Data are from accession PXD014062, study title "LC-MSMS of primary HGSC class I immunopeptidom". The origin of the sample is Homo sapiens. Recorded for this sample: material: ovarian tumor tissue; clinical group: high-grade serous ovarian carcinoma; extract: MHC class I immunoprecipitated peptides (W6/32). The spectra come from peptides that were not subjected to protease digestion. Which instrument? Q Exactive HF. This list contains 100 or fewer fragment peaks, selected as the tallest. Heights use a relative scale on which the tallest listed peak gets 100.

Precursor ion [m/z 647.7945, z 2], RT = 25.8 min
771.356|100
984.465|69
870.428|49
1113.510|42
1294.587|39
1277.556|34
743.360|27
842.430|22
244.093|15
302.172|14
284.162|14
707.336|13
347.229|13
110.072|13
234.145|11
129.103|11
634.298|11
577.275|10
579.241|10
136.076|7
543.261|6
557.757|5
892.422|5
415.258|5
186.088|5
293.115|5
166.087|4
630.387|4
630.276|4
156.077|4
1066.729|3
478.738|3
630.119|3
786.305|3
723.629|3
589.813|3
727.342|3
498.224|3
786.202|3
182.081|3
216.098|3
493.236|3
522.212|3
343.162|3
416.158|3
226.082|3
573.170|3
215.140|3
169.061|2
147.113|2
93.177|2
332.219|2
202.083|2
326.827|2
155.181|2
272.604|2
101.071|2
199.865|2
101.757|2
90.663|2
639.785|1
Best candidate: RQYEGHVNEY
Reliability: 99%
PTMs: none | Formula: C56H79N17O19 | Precursor mass error: +0.5 ppm | Share of listed intensity explained: 65% | Source protein: DDB1- and CUL4-associated factor 4 (DCAF4, Q8WV16) | Residues whose order the peaks leave open: R1-E4
Fragment annotation:
- b6, 771.36
- b8, 984.47
- b7, 870.43
- b9, 1113.51
- precursor, 1294.59
- a6, 743.36
- a7, 842.43
- int. NE, 244.09
- immonium H, 110.07
- b5, 634.30
- b4, 577.28
- immonium Y, 136.08
- y2-H2O, 293.12
- y1, 182.08
- int. NE-CO, 216.10
- int. VNE, 343.16
- int. NE-H2O, 226.08
- immonium Q, 101.07